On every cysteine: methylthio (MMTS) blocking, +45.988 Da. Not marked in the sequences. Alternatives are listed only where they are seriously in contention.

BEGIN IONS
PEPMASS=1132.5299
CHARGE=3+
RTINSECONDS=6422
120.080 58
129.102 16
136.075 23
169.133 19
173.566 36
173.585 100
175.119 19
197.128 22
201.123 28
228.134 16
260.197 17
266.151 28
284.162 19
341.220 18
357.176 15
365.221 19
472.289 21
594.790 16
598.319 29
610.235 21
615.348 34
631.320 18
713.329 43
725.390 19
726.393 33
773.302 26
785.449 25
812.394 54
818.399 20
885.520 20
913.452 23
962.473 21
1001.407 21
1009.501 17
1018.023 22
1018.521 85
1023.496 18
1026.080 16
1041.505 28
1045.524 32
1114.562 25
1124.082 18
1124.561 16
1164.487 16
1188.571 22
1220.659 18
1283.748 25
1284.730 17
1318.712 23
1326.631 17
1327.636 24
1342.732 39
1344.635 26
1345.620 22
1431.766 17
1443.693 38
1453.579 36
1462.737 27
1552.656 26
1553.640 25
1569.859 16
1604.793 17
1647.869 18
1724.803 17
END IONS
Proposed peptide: DAFEHIVTQFSSVPVSVVSDSYDIYNACEK [fairly confident]
Molecular formula: C150H223N35O51S2 | Theoretical neutral mass: 3394.5374 Da | Precursor mass error: +9.0 ppm | Explained intensity: 35% | Protein match: Nicotinamide phosphoribosyltransferase (Nampt, Q99KQ4) | Location: 260-289 | Taxon: Mus musculus | Measured neutral mass: 3394.568 Da
Matched peaks: {"y5": 610.24, "y6": 773.30, "y8": 1001.41, "y9": 1164.49, "y12": 1453.58, "y13": 1552.66, "b6": 713.33, "b7": 812.39, "b8": 913.45, "b9": 1041.51, "b10": 1188.57, "b10(2+)": 594.79, "y1-H2O": 129.10, "b9-H2O": 1023.50, "b12-H2O": 1344.64, "b12-NH3": 1345.62, "b13-H2O": 1443.69, "SVP-H2O internal": 266.15, "SVP internal": 284.16, "imm. F": 120.08, "imm. Y": 136.08}

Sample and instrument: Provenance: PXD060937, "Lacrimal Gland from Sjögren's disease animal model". Derived from Mus musculus. Digestion: trypsin. Spectra were acquired by HCD fragmentation; the instrument was Orbitrap Fusion ETD.